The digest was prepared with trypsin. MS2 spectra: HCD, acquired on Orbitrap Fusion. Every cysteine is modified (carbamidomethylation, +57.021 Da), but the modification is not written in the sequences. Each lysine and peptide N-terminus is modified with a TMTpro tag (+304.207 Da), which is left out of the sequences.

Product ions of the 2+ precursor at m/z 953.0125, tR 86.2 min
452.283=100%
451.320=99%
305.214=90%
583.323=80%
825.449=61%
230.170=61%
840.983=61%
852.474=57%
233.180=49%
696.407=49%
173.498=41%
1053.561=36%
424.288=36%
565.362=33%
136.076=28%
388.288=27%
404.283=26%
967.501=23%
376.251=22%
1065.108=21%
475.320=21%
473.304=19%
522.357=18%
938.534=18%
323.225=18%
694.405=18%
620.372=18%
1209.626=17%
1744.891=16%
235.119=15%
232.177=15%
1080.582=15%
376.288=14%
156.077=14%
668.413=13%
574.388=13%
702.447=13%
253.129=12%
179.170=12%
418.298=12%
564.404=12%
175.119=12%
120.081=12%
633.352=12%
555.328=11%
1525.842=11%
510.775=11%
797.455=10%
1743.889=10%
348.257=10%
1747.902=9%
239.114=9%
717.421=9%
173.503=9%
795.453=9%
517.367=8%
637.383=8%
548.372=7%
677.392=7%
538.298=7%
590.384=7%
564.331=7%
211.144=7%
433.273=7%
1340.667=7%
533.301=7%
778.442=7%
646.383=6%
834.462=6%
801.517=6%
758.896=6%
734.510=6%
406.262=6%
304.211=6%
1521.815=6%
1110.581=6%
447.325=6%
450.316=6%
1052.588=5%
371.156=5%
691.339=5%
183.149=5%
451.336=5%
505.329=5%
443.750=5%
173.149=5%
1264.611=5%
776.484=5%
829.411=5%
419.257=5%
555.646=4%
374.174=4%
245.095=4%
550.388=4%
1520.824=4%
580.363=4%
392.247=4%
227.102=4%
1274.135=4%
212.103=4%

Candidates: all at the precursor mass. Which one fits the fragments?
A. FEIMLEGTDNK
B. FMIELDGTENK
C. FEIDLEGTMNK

FMIELDGTENK, listed as B.

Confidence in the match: 0.99
Interpreted peaks: b(1) 452.28, y(1) 451.32, cleaved tag 305.21, b(2) 583.32, b(4) 825.45, y(5) 852.47, b(3) 696.41, b(6) 1053.56, a(1) 424.29, y(2) 565.36, y(6) 967.50, b(5) 938.53, y(3) 694.41, y(8) 1209.63, y(7) 1080.58, a(3) 668.41, Imm-F 120.08, a(2) 555.33, a(4) 797.46, y(4) 795.45, b(9) 1340.67, y(5)-H2O 834.46, b(7) 1110.58, internal-MIE 374.17